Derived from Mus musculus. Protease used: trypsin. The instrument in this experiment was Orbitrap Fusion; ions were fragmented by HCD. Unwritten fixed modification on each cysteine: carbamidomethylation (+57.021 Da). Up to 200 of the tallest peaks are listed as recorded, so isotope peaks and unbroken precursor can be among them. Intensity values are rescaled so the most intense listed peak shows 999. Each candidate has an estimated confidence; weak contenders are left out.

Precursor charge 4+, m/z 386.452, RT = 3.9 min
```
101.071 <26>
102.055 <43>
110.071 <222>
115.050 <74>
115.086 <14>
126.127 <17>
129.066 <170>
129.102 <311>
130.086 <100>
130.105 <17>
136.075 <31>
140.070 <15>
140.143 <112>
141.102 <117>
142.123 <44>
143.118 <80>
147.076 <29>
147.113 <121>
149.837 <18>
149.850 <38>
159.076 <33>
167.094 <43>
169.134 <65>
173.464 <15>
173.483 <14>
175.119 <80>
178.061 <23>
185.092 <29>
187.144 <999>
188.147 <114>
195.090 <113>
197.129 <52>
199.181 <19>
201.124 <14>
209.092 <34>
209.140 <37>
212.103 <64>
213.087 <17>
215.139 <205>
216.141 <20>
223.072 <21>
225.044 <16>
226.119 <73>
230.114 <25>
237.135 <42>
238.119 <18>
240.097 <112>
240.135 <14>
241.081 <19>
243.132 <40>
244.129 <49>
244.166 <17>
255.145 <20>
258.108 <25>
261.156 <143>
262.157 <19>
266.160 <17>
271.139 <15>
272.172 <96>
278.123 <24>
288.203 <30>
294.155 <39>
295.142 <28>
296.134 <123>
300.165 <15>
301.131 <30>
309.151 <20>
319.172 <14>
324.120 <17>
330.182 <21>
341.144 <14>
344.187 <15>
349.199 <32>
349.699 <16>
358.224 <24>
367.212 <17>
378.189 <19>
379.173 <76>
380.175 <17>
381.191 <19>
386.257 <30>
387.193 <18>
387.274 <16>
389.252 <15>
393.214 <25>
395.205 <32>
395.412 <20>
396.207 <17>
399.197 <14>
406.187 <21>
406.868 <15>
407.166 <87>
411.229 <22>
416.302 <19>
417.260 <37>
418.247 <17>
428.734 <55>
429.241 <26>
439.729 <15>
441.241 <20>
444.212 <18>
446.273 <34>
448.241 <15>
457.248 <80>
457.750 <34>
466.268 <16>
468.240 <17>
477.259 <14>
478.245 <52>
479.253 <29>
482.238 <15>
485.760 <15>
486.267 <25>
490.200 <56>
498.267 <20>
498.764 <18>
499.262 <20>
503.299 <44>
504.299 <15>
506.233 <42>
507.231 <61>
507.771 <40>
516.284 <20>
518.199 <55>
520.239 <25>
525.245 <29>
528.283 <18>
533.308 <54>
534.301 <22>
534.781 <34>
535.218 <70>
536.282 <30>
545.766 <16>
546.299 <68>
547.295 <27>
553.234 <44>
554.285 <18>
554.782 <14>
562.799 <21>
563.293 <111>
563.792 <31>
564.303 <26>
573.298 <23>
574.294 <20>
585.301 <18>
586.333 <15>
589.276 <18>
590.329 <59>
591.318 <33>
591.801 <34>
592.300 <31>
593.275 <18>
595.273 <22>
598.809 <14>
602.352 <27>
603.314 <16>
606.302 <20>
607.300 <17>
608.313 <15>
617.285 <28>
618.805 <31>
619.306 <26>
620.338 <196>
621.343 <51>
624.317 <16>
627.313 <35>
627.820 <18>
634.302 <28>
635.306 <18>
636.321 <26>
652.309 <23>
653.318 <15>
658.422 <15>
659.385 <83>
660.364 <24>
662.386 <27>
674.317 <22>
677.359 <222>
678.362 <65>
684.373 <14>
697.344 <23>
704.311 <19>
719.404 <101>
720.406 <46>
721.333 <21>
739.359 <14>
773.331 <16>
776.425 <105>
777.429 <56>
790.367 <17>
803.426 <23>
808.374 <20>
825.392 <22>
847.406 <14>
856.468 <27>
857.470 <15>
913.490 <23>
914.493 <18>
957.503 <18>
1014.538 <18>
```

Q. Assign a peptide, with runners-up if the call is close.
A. TLEQTGHVSSK(gg)NK (99%)

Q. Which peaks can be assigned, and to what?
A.
- 187.144: a2
- 129.102: y1-H2O
- 110.071: imm(H)
- 677.359: y5
- 215.139: b2
- 261.156: y2
- 296.134: int(TGH)
- 147.113: y1
- 188.147: a2 isotope
- 776.425: y6
- 130.086: y1-NH3
- 457.248: y7 2+
- 678.362: y5 isotope
- 590.329: y4
- 777.429: y6 isotope
- 197.129: b2-H2O
- 244.129: y2-NH3
- 503.299: y3
- 102.055: imm(E)
- 294.155: int(GHV)
- 457.750: y7 2+ isotope
- 591.801: y10-NH3 2+
- 591.318: y10-H2O 2+
- 395.205: int(TGHV)
- 592.300: y10-NH3 2+ isotope
- 536.282: y9 2+
- 101.071: imm(Q)
- 486.267: y3-NH3
- 278.123: int(TGH-H2O)
- 573.298: b5
- 913.490: y7
- 330.182: y5-H2O 2+
- 216.141: b2 isotope
- 262.157: y2 isotope
- 381.191: int(GHVS)
- 914.493: y7 isotope
- 130.105: y1-H2O isotope
- 468.240: b9-H2O 2+
- 396.207: int(TGHV) isotope
- 504.299: y3 isotope
- 485.760: y8 2+
- 344.187: b3
- 448.241: y7-H2O 2+

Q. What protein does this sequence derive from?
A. Ras GTPase-activating-like protein IQGAP2 (Iqgap2, Q3UQ44), residues 1380 to 1392.

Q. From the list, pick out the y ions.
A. y1, y2, y3, y4, y5, y6, y7, y8 and y9.